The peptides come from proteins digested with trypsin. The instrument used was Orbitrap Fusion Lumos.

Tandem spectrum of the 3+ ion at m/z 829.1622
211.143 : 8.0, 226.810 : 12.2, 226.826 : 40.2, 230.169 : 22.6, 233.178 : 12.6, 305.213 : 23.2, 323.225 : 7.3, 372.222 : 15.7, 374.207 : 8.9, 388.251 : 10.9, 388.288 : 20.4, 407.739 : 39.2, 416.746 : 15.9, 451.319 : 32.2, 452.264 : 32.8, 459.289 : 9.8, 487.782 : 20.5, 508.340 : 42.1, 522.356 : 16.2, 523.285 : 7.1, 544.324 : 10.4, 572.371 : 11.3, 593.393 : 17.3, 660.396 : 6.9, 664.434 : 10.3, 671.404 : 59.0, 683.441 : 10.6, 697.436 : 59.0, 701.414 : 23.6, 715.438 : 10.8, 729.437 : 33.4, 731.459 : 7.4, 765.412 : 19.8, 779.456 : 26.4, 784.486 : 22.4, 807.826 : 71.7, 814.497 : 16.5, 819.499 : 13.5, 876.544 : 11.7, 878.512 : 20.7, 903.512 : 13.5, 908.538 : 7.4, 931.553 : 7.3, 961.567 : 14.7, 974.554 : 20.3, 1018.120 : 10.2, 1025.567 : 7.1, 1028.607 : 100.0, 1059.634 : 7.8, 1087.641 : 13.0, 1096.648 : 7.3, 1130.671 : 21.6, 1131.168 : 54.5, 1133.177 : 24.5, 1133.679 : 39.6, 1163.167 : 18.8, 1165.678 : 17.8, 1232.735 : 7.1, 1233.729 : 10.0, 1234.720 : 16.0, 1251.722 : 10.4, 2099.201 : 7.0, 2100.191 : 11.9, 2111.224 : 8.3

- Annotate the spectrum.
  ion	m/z
y1 +K(tmtpro)	451.319
y2 +G	508.340
y3 +Y	671.404
y4 +I	784.486
y5 +F	931.553
y6 +P	1028.607
b2 +(tmtpro)-M(ox)A	523.285
b4 +LE	765.412
b6 +LF	1025.567
b7(2+) +K(tmtpro)	729.437
b2-CH4SO	459.289
b3-CH4SO	572.371
b4-CH4SO	701.414
b5-CH4SO	814.497
b6-CH4SO	961.567
precursor-CH4SO(3+)	807.826
intact tag	305.213

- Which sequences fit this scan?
  * (tmtpro)-M(ox)ALELFK(tmtpro)PFIYGK(tmtpro) (confidence 99%)
Likely interfering peptide: (tmtpro)-NQLTAAALFPLYVNAAAK(tmtpro), 3+, precursor 828.82. Ions: y2 522.356, y3 593.393, b3 660.396, y4 664.434, b7 974.554, b8 1087.641